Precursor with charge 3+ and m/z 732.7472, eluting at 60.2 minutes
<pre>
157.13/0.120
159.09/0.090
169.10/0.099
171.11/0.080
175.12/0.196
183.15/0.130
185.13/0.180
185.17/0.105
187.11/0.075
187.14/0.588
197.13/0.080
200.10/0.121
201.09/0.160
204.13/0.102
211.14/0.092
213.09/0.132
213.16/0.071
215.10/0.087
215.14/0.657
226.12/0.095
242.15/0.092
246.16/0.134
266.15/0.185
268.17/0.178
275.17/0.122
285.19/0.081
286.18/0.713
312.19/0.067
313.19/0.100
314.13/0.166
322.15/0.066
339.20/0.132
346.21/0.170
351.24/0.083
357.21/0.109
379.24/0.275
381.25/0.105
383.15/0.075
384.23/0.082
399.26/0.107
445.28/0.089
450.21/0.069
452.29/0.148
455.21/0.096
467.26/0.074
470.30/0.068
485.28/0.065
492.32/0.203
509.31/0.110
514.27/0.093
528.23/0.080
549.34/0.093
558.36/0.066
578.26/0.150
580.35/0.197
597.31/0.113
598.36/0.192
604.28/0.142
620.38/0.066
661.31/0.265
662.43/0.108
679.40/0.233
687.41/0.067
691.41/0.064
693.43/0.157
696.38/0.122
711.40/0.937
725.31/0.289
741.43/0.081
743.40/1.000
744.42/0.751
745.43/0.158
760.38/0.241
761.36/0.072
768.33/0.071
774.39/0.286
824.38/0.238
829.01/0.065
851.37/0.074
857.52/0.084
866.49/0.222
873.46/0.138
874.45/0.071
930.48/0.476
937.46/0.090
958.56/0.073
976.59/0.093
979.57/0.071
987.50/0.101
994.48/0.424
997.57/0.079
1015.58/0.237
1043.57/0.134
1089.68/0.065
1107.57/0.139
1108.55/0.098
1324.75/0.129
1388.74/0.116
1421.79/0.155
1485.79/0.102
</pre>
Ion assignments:
mz,ion
175.12,y1 +R
322.15,y2 +M(ox)
450.21,y3 +Q
578.26,y4 +Q
725.31,y5 +M(ox)
824.38,y6 +V
937.46,y7 +L
994.48,y8 +G
1107.57,y9 +L
1388.74,y12 +PAL
1485.79,y13 +P
743.40,y13++
215.14,b2 +TL
286.18,b3 +A
399.26,b4 +L
470.30,b5 +A
598.36,b7 +GA
976.59,b11
1089.68,b12 +L
514.27,y4-CH4SO
661.31,y5-CH4SO
760.38,y6-CH4SO
873.46,y7-CH4SO
930.48,y8-CH4SO
1043.57,y9-CH4SO
1324.75,y12-CH4SO
1421.79,y13-CH4SO
711.40,y13-CH4SO++
197.13,b2-H2O
268.17,b3-H2O
381.25,b4-H2O
452.29,b5-H2O
509.31,b6-H2O
580.35,b7-H2O
693.43,b8-H2O
958.56,b11-H2O
187.14,a2
200.10,internal AGA
242.15,internal LAG
266.15,internal PPA
313.19,internal ALAG
339.20,internal GALP
379.24,internal ALPP
492.32,internal PPALL
549.34,internal PPALLG
Proposed sequence: TLALAGALPPALLGLVM(ox)QQM(ox)R
Match confidence: firm, 99%
PTMs: oxidation on M17 and oxidation on M20 | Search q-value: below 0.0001 | Protein: Oxidoreductase (FRAAL2452, Q0RMZ5) | Position in protein: 179-199 | Stretches of unproven order: T1-L2, G6-A7, P10-A11

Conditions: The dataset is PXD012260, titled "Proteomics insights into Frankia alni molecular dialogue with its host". The origin of the sample is Frankia alni ACN14a. Protein digestion was performed with trypsin. Acquisition instrument: Q Exactive.